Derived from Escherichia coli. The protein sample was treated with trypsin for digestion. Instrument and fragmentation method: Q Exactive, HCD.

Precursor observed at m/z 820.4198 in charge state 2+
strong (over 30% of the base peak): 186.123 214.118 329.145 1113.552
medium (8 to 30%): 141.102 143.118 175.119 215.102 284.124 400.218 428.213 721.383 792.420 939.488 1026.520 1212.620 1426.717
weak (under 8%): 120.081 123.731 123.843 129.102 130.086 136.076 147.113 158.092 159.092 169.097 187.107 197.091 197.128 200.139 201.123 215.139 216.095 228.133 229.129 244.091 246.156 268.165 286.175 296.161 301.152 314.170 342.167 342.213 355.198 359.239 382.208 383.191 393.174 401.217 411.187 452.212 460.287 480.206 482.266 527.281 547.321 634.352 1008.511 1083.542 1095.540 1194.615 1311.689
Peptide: [Carbamidomethyl]-GVDVVSSFASSSTLAR (leaning)
Peak annotations:
| m/z | ion |
|---|---|
| 120.081 | immonium F |
| 158.092 | y1-17 |
| 169.097 | VS-18 internal |
| 175.119 | y1 |
| 186.123 | a2 |
| 187.107 | VS internal |
| 197.128 | TL-18 internal |
| 214.118 | b2 |
| 215.102 | VD internal |
| 215.139 | TL internal |
| 229.129 | y2-17 |
| 246.156 | y2 |
| 268.165 | VVS-18 internal |
| 286.175 | VVS internal |
| 301.152 | a3 |
| 314.170 | VDV internal |
| 329.145 | b3 |
| 342.213 | y3-17 |
| 359.239 | y3 |
| 393.174 | SSFA internal |
| 400.218 | a4 |
| 428.213 | b4 |
| 460.287 | y4 |
| 527.281 | b5 |
| 547.321 | y5 |
| 634.352 | y6 |
| 721.383 | y7 |
| 792.420 | y8 |
| 939.488 | y9 |
| 1008.511 | y10-18 |
| 1026.520 | y10 |
| 1095.540 | y11-18 |
| 1113.552 | y11 |
| 1194.615 | y12-18 |
| 1212.620 | y12 |
| 1311.689 | y13 |
| 1426.717 | y14 |